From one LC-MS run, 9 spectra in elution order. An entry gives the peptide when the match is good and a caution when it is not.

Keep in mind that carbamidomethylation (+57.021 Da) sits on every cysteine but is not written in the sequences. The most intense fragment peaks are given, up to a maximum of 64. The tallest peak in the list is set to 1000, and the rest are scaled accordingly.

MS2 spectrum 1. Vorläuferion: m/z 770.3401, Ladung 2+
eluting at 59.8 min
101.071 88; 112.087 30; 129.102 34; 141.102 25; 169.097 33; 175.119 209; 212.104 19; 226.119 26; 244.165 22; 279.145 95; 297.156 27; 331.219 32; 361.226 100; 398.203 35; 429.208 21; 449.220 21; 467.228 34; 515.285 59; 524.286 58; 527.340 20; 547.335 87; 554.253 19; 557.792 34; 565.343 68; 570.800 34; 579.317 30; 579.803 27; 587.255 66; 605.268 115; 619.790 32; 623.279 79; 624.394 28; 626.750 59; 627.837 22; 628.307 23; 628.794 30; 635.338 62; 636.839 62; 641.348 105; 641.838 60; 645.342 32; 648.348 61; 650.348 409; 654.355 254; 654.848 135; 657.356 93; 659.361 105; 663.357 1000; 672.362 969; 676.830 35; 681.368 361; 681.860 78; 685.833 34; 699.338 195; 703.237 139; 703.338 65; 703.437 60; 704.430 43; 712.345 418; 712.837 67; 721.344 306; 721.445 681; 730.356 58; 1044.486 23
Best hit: APQTS(ph)SS(ph)PPPVRR [0.65]; alternatively APQTSS(ph)S(ph)PPPVRR [0.25]
Localization is not certain.
Organism: Homo sapiens
Ions assigned, assuming the first: {"y6": 721.445, "parent-H3PO4++": 721.344, "y1": 175.119, "y6++": 361.226, "b3-H2O": 279.145, "imm(Q)": 101.071, "int(PPPVR)": 547.335, "b4": 398.203, "b5-H3PO4": 467.228, "y12-H3PO4++": 685.833, "b2": 169.097, "y2": 331.219, "imm(R-NH3)": 112.087, "y5": 624.394, "b3": 297.156, "a2": 141.102, "y4": 527.340, "b6-H3PO4": 554.253}

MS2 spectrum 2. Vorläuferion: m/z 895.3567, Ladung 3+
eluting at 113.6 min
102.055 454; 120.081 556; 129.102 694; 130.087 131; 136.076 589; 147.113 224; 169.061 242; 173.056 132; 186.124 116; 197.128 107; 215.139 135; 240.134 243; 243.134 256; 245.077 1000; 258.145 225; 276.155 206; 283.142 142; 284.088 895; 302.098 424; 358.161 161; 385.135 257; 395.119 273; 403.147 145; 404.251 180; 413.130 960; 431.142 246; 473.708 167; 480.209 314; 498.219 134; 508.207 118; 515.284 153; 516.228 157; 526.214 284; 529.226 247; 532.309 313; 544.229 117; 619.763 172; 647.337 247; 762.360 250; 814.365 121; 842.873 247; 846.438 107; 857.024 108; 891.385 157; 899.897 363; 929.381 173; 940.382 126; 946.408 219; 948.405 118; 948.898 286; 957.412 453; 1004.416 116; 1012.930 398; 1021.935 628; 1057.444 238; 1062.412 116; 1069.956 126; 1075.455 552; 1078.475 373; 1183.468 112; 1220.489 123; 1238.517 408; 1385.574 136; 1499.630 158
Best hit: EGDELEDNGKNFYES(ph)DDDQKEK [0.99]
Backbone bonds with an ion: 10 of 21; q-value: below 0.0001; Organism: Homo sapiens; Order taken from the database: E1-D3, E6-D7, N8-D16
Ions assigned: {"int(DE)": 245.077, "b4-H2O": 413.130, "b3-H2O": 284.088, "y1-H2O": 129.102, "y17-H3PO4++": 1021.935, "imm(Y)": 136.076, "imm(F)": 120.081, "y9-H3PO4": 1075.455, "a1": 102.055, "y16-H3PO4++": 957.412, "b3": 302.098, "y10-H3PO4": 1238.517, "y18-H3PO4++": 1078.475, "y15-H3PO4++": 899.897, "y4": 532.309, "y15++": 948.898, "b5-H2O": 526.214, "int(EL)": 243.134, "y6": 762.360, "y14-H3PO4++": 842.873, "y5": 647.337, "b4": 431.142, "b2-H2O": 169.061, "y2-H2O": 258.145, "y1": 147.113, "y8-H3PO4": 946.408, "y2": 276.155, "y3": 404.251, "y10-H3PO4++": 619.763, "y8-H3PO4++": 473.708, "int(DEL)": 358.161, "y12-H3PO4": 1499.630, "a5": 516.228, "y4-NH3": 515.284, "a4": 403.147, "y11-H3PO4": 1385.574, "int(EL-CO)": 215.139, "int(GD)": 173.056, "y1-NH3": 130.087, "y15-NH3++": 940.382, "b21-H3PO4++": 1220.489, "y13-H3PO4++": 814.365, "b5": 544.229, "int(GK)": 186.124, "y17-NH3++": 1062.412}

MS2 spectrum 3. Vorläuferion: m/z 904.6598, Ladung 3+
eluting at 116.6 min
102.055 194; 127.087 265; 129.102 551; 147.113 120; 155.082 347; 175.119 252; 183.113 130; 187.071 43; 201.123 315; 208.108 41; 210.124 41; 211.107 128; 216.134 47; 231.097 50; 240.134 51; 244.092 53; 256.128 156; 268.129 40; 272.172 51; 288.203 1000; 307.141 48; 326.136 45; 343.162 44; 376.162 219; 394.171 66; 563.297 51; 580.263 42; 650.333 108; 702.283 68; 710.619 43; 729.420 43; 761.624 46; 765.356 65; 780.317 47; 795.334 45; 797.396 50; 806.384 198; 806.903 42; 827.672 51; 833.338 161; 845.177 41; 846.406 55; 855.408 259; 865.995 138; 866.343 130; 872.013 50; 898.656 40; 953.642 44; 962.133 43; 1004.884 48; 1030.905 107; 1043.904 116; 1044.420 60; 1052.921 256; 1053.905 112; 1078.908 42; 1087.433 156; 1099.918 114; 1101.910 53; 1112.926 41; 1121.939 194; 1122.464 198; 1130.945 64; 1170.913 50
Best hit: GPTSS(ph)PCEEEGDEGEEDRTS(ph)DLR [0.55]; alternatively GPTSS(ph)PCEEEGDEGEEDRT(ph)SDLR [0.35]
Localization is not certain.
Organism: Homo sapiens
Ions assigned, assuming the first: {"y2": 288.203, "b2": 155.082, "a2": 127.087, "y18-H3PO4++": 1052.921, "y1": 175.119, "imm(E)": 102.055, "b3": 256.128, "y18++": 1101.910, "y14-H3PO4++": 795.334, "b4": 343.162, "parent-H2O+++": 898.656}

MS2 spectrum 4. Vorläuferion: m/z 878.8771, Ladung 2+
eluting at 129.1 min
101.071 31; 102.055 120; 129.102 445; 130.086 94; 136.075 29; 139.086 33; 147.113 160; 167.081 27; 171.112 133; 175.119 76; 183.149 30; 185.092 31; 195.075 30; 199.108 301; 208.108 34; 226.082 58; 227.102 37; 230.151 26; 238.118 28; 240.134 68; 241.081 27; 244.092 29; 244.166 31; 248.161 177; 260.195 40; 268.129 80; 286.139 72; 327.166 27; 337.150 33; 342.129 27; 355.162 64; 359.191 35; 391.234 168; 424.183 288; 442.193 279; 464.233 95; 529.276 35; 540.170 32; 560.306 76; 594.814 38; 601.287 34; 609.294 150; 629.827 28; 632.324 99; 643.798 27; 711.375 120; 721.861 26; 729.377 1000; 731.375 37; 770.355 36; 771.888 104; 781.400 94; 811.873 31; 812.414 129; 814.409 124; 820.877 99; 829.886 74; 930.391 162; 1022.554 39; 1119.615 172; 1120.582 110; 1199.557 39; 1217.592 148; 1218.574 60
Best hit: TPSSS(ph)PPIT(ph)PPASETK [0.80]; alternatively TPSS(ph)SPPIT(ph)PPASETK [0.15]
Localization is not certain.
Organism: Homo sapiens
Ions assigned, assuming the first: {"y7": 729.377, "y1-H2O": 129.102, "b2": 199.108, "b5-H3PO4": 442.193, "y2": 248.161, "b9-H3PO4": 930.391, "y1": 147.113, "y11++": 609.294, "a2": 171.112, "y8-H3PO4": 812.414, "imm(E)": 102.055, "y6": 632.324, "y4": 464.233, "y1-NH3": 130.086, "b3-H2O": 268.129, "y11-H3PO4++": 560.306, "parent-H3PO4++": 829.886, "b3": 286.139, "b4-H2O": 355.162, "y10-H3PO4": 1022.554, "y3-H2O": 359.191, "b5": 540.170, "int(PS)": 185.092, "int(PS-H2O)": 167.081, "y12-H3PO4++": 643.798, "y2-H2O": 230.151}

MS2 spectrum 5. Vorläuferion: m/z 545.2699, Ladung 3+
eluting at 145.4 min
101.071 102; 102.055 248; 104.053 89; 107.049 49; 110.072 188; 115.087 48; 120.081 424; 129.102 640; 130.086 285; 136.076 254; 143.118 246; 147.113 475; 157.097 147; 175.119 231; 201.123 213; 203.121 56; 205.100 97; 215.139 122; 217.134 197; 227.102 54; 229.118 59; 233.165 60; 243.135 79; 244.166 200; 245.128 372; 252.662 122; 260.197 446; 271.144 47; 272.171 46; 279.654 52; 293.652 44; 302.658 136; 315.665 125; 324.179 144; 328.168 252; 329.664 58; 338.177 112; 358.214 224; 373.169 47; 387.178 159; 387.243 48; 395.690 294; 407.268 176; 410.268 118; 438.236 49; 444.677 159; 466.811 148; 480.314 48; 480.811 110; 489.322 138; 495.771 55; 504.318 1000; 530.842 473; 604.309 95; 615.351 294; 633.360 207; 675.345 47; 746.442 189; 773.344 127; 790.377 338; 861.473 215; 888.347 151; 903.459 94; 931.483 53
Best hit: KKYS(ph)DADIEPFLK [0.99]
Backbone bonds with an ion: 8 of 12; Organism: Homo sapiens; Order taken from the database: Y3-A6
Ions assigned: {"y4": 504.318, "b2++": 129.102, "y1": 147.113, "y2": 260.197, "imm(F)": 120.081, "int(PF)": 245.128, "b7-H3PO4": 790.377, "y5-H2O": 615.351, "b7-H3PO4++": 395.690, "y1-NH3": 130.086, "imm(Y)": 136.076, "imm(E)": 102.055, "int(PFL)": 358.214, "y7": 861.473, "int(DI-CO)": 201.123, "y5": 633.360, "int(PF-CO)": 217.134, "y6": 746.442, "y3": 407.268, "b7++": 444.677, "b7": 888.347, "b5-H3PO4++": 302.658, "int(IE-CO)": 215.139, "y4++": 252.662, "b6-H3PO4++": 338.177, "b5-H3PO4": 604.309, "b8-H3PO4": 903.459, "int(IE)": 243.135, "int(DI)": 229.118, "int(EP)": 227.102, "b6-H3PO4": 675.345}

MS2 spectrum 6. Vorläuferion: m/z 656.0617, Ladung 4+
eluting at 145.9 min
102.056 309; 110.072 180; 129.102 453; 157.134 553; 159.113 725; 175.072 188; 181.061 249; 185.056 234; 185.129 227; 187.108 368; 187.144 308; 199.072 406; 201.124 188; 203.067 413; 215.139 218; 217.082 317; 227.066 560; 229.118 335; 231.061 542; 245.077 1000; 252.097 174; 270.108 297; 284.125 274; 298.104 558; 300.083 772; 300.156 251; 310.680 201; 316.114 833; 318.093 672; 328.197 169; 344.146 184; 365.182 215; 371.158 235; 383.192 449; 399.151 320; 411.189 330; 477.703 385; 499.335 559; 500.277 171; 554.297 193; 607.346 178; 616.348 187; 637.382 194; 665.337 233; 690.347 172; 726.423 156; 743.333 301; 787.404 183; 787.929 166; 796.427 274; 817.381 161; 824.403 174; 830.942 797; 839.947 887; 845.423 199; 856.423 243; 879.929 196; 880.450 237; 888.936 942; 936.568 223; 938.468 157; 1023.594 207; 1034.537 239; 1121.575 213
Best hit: EDALDDSVSSSSVHASPLASS(ph)PVRK [0.65]; alternatively EDALDDSVSSSSVHASPLAS(ph)SPVRK [0.25]
Localization is not certain.
Ions assigned, assuming the first: {"b2": 245.077, "y17++": 888.936, "y17-H3PO4++": 839.947, "b3": 316.114, "int(DDS-H2O)": 300.083, "int(SV-CO)": 159.113, "int(DDS)": 318.093, "b2-H2O": 227.066, "y4": 499.335, "b3-H2O": 298.104, "int(AL-CO)": 157.134, "int(DD)": 231.061, "y1-H2O": 129.102, "int(DS)": 203.067, "int(SV)": 187.108, "int(LD)": 229.118, "b4-H2O": 411.189, "a2": 217.082, "a1": 102.056, "y16-H3PO4++": 796.427, "int(DAL)": 300.156, "y9": 1034.537, "int(DS-H2O)": 185.056, "y12++": 665.337, "int(AL)": 185.129, "y9-H3PO4": 936.568, "y10": 1121.575, "y10-H3PO4": 1023.594, "y16++": 845.423, "y17-H2O++": 879.929, "int(SS)": 175.072, "int(LD-CO)": 201.124, "y12-H3PO4++": 616.348, "int(LDD)": 344.146, "imm(H)": 110.072, "y7": 824.403, "y6-H3PO4++": 328.197, "y18++": 938.468, "y7-H3PO4": 726.423}

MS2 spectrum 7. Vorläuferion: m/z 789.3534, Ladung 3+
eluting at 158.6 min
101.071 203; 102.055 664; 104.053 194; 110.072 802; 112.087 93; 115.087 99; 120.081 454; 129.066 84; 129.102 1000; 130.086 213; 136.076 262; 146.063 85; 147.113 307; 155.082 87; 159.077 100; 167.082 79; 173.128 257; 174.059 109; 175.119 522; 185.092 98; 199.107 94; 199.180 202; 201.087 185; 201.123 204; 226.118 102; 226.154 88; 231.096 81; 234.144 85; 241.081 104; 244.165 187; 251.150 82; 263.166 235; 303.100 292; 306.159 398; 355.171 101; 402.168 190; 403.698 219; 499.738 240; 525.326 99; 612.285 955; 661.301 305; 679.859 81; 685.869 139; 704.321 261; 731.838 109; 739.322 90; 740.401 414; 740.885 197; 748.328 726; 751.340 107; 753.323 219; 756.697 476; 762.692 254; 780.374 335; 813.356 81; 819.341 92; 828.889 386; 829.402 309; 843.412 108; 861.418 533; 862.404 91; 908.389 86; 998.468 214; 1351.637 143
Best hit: GNTRNS(ph)PPPYGFHLSPEEMR [0.85]
Backbone bonds with an ion: 9 of 19; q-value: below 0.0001; Organism: Homo sapiens; Order taken from the database: G1-S6, P9-F12, P16-E18
Ions assigned: {"b6-H3PO4": 612.285, "imm(H)": 110.072, "y6": 748.328, "imm(E)": 102.055, "y7": 861.418, "y1": 175.119, "parent-H3PO4+++": 756.697, "imm(F)": 120.081, "y2": 306.159, "y14++": 828.889, "y13++": 780.374, "y5": 661.301, "imm(Y)": 136.076, "b13-H3PO4++": 704.321, "int(LS-CO)": 173.128, "y8++": 499.738, "b13++": 753.323, "b8-H3PO4++": 403.698, "y8": 998.468, "int(LS)": 201.123, "imm(M)": 104.053, "y12++": 731.838, "y7-H2O": 843.412, "b7-H3PO4++": 355.171, "int(SP)": 185.092, "imm(R-NH3)": 112.087, "int(HL)": 251.150, "int(SP-H2O)": 167.082}

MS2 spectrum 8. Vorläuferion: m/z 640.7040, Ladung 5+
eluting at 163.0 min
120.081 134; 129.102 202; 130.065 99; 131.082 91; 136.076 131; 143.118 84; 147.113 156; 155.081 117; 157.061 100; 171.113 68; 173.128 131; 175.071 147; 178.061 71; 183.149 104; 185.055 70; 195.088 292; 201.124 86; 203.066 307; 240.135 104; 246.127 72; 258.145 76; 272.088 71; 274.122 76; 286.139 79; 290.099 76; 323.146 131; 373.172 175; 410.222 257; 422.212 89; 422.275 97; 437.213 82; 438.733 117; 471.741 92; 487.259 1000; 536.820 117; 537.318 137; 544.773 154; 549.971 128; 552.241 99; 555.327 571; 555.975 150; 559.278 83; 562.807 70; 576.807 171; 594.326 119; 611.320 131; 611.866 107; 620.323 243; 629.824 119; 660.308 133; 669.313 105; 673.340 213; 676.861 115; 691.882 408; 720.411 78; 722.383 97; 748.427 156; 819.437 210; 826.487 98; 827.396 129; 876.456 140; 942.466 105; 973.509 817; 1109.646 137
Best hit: GHQVHKS(ph)WPLSISDSDSGLDPGPGAGDFKK [0.98]
Backbone bonds with an ion: 15 of 29; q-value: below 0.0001; Organism: Homo sapiens; Order taken from the database: G1-H2, K6-S11, I12-D16, G18-L19, G24-A25, G26-D27, F28-K29
Ions assigned: {"y10++": 487.259, "y10": 973.509, "int(SD)": 203.066, "b2": 195.088, "y8++": 410.222, "b11-H3PO4++": 620.323, "y14++": 673.340, "y8": 819.437, "y1-H2O": 129.102, "int(DSGL)": 373.172, "b10-H3PO4++": 576.807, "y1": 147.113, "y11++": 544.773, "int(SD-CO)": 175.071, "y9": 876.456, "imm(F)": 120.081, "b11-H2O++": 660.308, "int(LS-CO)": 173.128, "b3": 323.146, "y13++": 629.824, "y5": 594.326, "y9++": 438.733, "int(PG)": 155.081, "b12-H3PO4++": 676.861, "b11++": 669.313, "b8-H3PO4": 942.466, "int(SGL-H2O)": 240.135, "y3": 422.275, "y7": 722.383, "b8-H3PO4++": 471.741, "b4": 422.212, "int(LS)": 201.124, "int(GL-CO)": 143.118, "b5": 559.278, "int(PGPGAG)": 437.213, "int(GLD)": 286.139, "int(SGL)": 258.145, "int(SDS)": 290.099, "int(SDS-H2O)": 272.088, "int(SD-H2O)": 185.055, "int(GL)": 171.113}

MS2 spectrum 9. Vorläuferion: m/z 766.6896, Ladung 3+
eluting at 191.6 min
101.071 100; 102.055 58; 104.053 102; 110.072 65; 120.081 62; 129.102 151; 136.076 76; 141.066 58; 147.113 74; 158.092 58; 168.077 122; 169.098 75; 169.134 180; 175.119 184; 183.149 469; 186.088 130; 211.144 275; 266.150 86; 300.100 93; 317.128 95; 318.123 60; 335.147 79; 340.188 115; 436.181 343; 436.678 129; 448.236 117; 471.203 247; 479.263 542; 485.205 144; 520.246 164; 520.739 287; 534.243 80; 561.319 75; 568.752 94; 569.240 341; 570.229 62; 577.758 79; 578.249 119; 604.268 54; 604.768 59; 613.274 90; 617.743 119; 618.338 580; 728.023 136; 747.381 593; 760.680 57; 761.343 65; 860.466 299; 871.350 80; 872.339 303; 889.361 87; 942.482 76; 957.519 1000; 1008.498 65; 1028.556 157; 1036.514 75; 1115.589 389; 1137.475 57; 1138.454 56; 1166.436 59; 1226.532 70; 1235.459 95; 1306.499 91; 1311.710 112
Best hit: QGMSMRES(ph)PVSAPLEGLICR [0.85]; alternatively QGMS(ph)MRESPVSAPLEGLICR [0.15]
Localization is not certain.
Backbone bonds with an ion: 13 of 19; Organism: Homo sapiens; Order taken from the database: Q1-G2, S4-S8, P9-V10
Ions assigned, assuming the first: {"y8": 957.519, "y6": 747.381, "y5": 618.338, "y8++": 479.263, "int(PL-CO)": 183.149, "y10": 1115.589, "y7": 860.466, "int(PL)": 211.144, "y1": 175.119, "y9": 1028.556, "b2": 186.088, "y2++": 168.077, "y3": 448.236, "int(PLE)": 340.188, "y12": 1311.710, "imm(M)": 104.053, "a1": 101.071, "b3": 317.128, "b3-NH3": 300.100, "b8-H3PO4": 889.361, "y2": 335.147, "y17-H3PO4++": 942.482, "y4": 561.319, "int(AP)": 169.098, "y19-H3PO4++": 1036.514, "y2-NH3": 318.123, "b10-NH3": 1166.436, "imm(E)": 102.055, "a2": 158.092, "parent-H2O+++": 760.680}

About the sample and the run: Sample source (organism): Homo sapiens. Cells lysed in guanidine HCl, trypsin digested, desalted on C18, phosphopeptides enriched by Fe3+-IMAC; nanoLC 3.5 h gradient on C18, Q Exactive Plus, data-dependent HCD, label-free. Sample conditions: health: multiple myeloma; strain: MM.1S; extract: phosphopeptide enrichment (Fe3+-IMAC). Digestion was done with trypsin. Mass spectrometer: Q Exactive Plus. Fragmentation method: HCD.